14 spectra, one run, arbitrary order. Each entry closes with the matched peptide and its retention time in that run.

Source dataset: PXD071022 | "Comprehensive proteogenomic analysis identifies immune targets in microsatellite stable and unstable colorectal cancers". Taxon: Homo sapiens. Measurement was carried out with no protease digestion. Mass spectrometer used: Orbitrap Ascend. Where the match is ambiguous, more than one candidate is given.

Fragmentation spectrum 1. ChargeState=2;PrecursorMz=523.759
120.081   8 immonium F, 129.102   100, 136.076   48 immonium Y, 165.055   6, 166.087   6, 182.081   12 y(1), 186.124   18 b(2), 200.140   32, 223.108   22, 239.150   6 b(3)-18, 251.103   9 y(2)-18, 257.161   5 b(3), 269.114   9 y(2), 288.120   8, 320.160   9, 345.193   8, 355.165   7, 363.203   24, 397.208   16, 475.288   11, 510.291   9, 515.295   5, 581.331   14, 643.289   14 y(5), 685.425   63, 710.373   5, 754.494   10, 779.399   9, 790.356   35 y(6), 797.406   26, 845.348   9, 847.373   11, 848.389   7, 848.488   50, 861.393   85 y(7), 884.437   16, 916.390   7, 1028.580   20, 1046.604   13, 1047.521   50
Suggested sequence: GKAFSRMSY (very high, 99%)
Apparently also in the isolation window: YSSEAIKSY [z=2] - y(3) 397.208, y(4) 510.291, y(5) 581.331, y(6) 710.373, b(7) 779.399, y(7) 797.406, y(8) 884.437
RT: 39.7 min

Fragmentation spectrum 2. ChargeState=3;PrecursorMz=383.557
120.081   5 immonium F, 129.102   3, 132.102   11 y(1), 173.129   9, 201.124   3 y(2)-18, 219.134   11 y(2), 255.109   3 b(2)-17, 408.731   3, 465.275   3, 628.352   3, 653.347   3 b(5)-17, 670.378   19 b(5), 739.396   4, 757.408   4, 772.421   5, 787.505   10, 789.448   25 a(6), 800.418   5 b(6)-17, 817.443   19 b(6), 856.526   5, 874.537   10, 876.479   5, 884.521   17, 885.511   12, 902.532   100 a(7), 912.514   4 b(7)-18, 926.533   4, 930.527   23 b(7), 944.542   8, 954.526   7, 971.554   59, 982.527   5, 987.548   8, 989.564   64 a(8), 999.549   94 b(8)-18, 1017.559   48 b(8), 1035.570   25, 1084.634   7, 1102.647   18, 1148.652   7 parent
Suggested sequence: DRNKRFISI (very high, 98%)
RT: 51.7 min

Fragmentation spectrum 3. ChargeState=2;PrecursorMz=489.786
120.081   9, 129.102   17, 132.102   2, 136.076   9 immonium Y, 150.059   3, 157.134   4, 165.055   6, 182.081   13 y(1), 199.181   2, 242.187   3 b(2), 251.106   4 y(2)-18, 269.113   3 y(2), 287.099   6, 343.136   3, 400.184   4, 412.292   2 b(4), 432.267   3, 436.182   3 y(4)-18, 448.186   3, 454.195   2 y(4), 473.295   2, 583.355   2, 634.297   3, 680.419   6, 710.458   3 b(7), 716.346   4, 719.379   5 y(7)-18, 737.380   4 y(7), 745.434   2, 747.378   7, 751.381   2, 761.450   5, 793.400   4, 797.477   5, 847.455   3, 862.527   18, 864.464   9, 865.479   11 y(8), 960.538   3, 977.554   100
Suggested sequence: IKLGIQGSY (very high, 99%)
RT: 66.4 min

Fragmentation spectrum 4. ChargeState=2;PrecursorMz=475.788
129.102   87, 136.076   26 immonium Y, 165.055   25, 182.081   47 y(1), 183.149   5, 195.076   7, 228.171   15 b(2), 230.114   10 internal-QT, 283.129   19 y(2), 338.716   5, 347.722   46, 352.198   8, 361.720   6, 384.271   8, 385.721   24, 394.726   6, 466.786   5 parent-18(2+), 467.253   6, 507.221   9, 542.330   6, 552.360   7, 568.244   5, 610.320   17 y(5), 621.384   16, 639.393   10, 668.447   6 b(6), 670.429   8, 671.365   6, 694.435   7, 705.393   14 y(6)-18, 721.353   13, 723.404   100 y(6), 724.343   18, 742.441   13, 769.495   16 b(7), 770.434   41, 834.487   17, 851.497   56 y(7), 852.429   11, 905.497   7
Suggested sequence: VKLKAQTY (very high, 99%)
Apparently also in the isolation window: VKRPASMY [z=2] - b(3) 384.271, b(5) 552.360, y(5) 568.244, b(6) 639.393, y(6) 724.343, b(7) 770.434
RT: 27.3 min

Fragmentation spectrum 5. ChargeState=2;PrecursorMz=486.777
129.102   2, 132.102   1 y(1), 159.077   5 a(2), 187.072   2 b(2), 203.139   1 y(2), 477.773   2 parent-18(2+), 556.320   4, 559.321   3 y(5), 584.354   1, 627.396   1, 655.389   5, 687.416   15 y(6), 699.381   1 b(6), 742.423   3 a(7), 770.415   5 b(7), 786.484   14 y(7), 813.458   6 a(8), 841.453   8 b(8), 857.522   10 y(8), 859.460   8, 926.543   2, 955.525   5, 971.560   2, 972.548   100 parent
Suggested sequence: DAVKREAAL (very high, 99%)
RT: 26.1 min

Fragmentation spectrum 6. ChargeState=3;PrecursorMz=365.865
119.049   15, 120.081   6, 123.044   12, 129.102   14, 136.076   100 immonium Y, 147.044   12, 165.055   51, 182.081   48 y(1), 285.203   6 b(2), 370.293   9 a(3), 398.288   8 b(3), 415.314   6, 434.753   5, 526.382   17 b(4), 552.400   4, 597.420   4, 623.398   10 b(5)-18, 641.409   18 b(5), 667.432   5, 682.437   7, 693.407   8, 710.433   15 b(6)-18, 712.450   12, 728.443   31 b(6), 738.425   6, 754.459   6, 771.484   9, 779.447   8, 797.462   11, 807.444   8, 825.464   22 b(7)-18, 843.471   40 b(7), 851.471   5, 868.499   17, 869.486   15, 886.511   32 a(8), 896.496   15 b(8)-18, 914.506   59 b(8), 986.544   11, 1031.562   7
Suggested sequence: RKIKDSDAY (very high, 99%)
RT: 13.7 min

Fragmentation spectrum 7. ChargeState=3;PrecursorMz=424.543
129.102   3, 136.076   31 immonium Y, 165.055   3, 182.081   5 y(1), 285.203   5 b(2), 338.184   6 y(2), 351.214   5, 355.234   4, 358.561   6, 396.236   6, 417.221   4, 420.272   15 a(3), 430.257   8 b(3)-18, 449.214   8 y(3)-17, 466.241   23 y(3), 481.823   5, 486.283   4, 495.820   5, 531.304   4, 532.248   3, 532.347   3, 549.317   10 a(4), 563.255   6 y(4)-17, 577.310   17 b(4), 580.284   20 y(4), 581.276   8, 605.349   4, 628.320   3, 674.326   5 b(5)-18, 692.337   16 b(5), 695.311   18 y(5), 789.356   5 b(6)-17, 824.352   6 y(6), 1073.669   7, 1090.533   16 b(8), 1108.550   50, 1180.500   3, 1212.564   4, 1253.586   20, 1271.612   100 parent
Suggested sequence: RKYEDNQRY (very high, 99%)
RT: 15.0 min

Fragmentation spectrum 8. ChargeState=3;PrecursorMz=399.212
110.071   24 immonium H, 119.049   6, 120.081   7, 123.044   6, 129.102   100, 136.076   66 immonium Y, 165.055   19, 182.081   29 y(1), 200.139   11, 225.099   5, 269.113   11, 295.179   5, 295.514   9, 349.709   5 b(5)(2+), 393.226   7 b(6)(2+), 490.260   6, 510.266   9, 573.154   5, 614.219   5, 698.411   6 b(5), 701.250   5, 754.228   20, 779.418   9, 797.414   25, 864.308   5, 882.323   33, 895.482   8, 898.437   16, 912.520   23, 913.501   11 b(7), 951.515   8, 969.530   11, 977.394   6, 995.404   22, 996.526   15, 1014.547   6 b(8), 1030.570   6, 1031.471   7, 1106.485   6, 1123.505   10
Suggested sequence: LKRYHSQTY (very high, 98%)
RT: 19.8 min

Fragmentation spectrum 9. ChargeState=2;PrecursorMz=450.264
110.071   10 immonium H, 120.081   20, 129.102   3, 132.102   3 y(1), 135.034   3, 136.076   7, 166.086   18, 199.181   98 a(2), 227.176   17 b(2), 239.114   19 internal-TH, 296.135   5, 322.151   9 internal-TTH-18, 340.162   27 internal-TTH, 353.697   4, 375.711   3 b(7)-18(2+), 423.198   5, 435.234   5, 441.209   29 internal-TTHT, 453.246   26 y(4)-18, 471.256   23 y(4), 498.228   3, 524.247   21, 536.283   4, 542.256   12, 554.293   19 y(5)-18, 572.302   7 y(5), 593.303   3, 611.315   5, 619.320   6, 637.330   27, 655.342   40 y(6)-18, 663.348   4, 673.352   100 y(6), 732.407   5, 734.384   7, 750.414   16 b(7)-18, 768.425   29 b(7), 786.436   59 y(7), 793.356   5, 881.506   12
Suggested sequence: ILTTHTTL (very high, 99%)
RT: 48.7 min

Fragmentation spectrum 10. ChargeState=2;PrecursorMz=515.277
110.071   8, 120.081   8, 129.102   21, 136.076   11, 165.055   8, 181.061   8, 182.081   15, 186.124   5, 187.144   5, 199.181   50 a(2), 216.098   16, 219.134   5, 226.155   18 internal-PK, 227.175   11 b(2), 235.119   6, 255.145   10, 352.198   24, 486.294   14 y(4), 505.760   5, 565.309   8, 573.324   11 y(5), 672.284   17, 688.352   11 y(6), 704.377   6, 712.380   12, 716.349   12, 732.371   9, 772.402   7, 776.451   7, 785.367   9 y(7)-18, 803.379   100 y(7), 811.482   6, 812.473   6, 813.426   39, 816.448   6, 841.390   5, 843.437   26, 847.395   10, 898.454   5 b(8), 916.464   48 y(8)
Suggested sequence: ILDDSPKEI (very high, 99%)
Apparently also in the isolation window: SQTFVNPHV [z=2] - b(2) 216.098, y(2) 255.145, y(3) 352.198, y(5) 565.309, y(6) 712.380, y(7) 813.426
RT: 51.8 min

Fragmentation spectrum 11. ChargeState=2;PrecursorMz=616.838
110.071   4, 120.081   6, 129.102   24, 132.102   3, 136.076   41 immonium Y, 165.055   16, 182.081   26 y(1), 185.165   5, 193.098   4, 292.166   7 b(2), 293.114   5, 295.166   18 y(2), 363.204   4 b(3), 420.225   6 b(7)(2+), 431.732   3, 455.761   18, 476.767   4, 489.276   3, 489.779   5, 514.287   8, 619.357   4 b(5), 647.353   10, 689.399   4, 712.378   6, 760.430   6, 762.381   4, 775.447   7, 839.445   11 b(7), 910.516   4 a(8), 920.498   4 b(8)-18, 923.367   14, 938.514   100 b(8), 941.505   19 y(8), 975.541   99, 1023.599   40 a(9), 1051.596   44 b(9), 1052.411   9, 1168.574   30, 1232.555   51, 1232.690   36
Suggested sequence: YKAKQGYVIY (very high, 99%)
RT: 49.6 min

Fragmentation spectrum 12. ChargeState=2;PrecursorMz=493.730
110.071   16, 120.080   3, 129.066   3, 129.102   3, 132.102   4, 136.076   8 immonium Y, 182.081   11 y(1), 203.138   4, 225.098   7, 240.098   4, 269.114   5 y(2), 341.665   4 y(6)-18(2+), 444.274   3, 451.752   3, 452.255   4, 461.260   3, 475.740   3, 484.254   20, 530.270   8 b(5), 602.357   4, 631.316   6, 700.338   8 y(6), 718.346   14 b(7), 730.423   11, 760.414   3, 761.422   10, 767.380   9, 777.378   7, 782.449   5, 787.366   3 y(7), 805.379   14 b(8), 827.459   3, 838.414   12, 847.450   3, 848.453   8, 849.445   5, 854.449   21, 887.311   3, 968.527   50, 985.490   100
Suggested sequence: AQSSRSTSY (high, 85%)
RT: 23.9 min

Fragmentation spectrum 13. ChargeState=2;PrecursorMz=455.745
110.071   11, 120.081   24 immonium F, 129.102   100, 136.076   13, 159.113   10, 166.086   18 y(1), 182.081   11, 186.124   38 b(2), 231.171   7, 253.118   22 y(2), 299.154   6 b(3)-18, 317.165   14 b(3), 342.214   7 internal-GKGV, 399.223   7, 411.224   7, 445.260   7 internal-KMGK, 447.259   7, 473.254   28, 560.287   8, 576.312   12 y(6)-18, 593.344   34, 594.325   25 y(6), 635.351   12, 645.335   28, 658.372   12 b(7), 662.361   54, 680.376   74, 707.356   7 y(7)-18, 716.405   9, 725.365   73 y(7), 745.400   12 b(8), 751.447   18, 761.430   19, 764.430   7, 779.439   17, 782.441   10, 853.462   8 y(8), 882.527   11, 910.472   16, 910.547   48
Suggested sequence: GKMGKGVSF (very high, 99%)
RT: 36.4 min

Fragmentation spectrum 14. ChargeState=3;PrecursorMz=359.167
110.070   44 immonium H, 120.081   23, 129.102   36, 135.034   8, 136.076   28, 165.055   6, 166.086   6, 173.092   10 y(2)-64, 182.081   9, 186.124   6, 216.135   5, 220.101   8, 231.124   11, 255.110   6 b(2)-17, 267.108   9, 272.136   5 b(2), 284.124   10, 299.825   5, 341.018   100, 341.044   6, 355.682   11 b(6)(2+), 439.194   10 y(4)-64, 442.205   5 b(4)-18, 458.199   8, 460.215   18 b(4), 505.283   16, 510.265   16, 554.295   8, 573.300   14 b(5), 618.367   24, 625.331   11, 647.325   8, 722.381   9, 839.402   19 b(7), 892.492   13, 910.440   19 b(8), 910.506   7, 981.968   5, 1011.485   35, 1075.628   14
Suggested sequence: DRTSIHEAM(+15.99) (very high, 99%)
RT: 14.2 min